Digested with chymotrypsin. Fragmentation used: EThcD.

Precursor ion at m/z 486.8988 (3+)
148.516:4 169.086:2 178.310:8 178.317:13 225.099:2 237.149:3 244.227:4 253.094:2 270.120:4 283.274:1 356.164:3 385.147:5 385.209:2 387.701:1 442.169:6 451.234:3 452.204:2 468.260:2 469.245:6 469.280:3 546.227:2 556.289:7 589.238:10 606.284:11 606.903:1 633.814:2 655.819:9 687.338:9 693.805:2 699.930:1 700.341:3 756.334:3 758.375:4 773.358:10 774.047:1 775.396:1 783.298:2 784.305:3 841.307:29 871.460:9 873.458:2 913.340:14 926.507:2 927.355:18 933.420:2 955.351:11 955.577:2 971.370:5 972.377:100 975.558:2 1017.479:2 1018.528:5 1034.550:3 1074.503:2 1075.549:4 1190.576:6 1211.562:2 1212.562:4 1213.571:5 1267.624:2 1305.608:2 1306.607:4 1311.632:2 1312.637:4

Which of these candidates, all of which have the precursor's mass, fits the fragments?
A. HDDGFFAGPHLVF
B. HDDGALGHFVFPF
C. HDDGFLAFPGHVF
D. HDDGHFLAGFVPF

HDDGFLAFPGHVF, choice C. In terms of matched b, y, c and z ions, the counts are 14 for A, 11 for B, 23 for C and 11 for D.

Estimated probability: 0.99
Assignments: 556.289 = y5 | 387.701 = y7^2+ +AF | 1034.550 = y9 +FL | 687.338 = z6 | 758.375 = z7 +A | 871.460 = z8 +L | 1018.528 = z9 +F | 1075.549 = z10 +G | 1190.576 = z11 +D | 1305.608 = z12 +D | 253.094 = b2 +HD | 756.334 = b7 | 452.204 = b8^2+ +F | 270.120 = c2 +HD | 385.147 = c3 +D | 442.169 = c4 +G | 589.238 = c5 +F | 773.358 = c7 +LA | 1017.479 = c9 +FP | 1074.503 = c10 +G | 1211.562 = c11 +H | 606.284 = c11^2+ | 655.819 = c12^2+ +V | 1306.607 = z12+1 | 225.099 = a2